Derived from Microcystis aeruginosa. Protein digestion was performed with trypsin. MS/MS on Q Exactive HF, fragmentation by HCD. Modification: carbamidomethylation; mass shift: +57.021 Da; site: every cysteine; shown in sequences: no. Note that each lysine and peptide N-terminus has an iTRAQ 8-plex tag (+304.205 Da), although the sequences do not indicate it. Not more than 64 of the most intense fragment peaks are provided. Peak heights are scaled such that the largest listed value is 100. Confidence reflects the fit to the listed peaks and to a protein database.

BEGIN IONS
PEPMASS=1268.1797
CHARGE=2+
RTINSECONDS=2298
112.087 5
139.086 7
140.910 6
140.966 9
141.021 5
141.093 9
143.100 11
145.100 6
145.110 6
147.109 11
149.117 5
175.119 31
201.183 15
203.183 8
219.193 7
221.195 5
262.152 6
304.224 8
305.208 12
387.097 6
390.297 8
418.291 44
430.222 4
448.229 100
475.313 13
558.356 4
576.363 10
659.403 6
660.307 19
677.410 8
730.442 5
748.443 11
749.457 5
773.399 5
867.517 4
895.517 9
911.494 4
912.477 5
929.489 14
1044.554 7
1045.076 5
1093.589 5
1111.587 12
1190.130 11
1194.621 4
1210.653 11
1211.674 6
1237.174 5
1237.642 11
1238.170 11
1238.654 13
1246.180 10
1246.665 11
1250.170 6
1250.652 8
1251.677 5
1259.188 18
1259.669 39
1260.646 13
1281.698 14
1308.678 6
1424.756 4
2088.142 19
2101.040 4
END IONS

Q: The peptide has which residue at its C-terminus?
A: Arginine, i.e. R.

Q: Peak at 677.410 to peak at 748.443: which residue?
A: Measured gap 71.033 versus residue mass 71.037: a match to alanine (A).

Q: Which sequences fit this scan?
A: LGTTAFSEVAPVELRPDWSR
Confidence: 0.99
Runners-up: none

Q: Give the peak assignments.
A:
* 175.12 = y1
* 262.15 = y2
* 448.23 = y3
* 660.31 = y5
* 929.49 = y7
* 1424.76 = y12
* 418.29 = b1
* 475.31 = b2
* 576.36 = b3
* 677.41 = b4
* 748.44 = b5
* 895.52 = b6
* 1111.59 = b8
* 1210.65 = b9
* 1281.70 = b10
* 2088.14 = b17
* 1044.55 = b17 2+
* 430.22 = y3-H2O
* 911.49 = y7-H2O
* 912.48 = y7-NH3
* 1237.64 = y10-NH3
* 1308.68 = y11-NH3
* 2101.04 = y19-NH3
* 558.36 = b3-H2O
* 659.40 = b4-H2O
* 730.44 = b5-H2O
* 1093.59 = b8-H2O
* 390.30 = a1
* 867.52 = a6
* 1259.19 = precursor-H2O 2+
* 1259.67 = precursor-NH3 2+
* 112.09 = imm. R-NH3
* 305.21 = tag ion
* 1238.65 = y10-NH3 isotope

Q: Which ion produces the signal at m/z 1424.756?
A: m/z 1424.756 is y12: the last 12 residues (VAPVELRPDWSR), charge 1+.